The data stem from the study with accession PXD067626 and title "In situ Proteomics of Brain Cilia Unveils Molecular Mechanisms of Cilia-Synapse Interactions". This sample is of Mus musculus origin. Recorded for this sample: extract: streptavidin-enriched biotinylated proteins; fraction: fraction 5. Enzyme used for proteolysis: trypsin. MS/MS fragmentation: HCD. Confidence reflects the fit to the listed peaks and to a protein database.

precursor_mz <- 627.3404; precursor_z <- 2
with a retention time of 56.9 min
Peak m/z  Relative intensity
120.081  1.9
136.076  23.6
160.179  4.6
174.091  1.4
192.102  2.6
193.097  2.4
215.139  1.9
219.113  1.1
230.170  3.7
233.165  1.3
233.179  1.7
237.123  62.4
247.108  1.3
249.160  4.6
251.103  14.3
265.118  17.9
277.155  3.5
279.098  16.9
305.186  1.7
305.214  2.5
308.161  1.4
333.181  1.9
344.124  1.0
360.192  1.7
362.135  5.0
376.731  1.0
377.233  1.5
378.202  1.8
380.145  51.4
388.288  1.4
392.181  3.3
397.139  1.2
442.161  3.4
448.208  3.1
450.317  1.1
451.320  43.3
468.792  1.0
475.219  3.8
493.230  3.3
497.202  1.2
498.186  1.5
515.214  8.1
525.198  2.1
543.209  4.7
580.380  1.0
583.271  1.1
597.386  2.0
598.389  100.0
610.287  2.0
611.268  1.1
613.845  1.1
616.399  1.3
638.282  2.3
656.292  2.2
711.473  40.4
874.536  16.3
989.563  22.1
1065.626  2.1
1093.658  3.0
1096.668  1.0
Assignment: TYDYLFK[TMTpro]
Confidence in the match: 98%
Alternative assignments: none
Mods: a TMTpro tag on K7; Elemental formula: C55[13C]7H89N9[15N]2O16; Monoisotopic mass: 1252.6664 Da; Error: -0.1 ppm; Intensity explained: 88%; Bond coverage: 5 of 6; Order not fixed by the main ion series: T1-Y2
Fragment annotation: imm(F) at 120.081; imm(Y) at 136.076; a2 at 237.123; b2-H2O at 247.108; int. YL-CO at 249.160; int. YD-CO at 251.103; b2 at 265.118; int. YL at 277.155; int. YD at 279.098; tag ion at 305.214; b3-H2O at 362.135; b3 at 380.145; int. DYL at 392.181; int. YDY at 442.161; y1 at 451.320; a4 at 515.214; b4-H2O at 525.198; b4 at 543.209; y2-H2O at 580.380; y2 at 598.389; b5-H2O at 638.282; b5 at 656.292; y3 at 711.473; y4 at 874.536; y5 at 989.563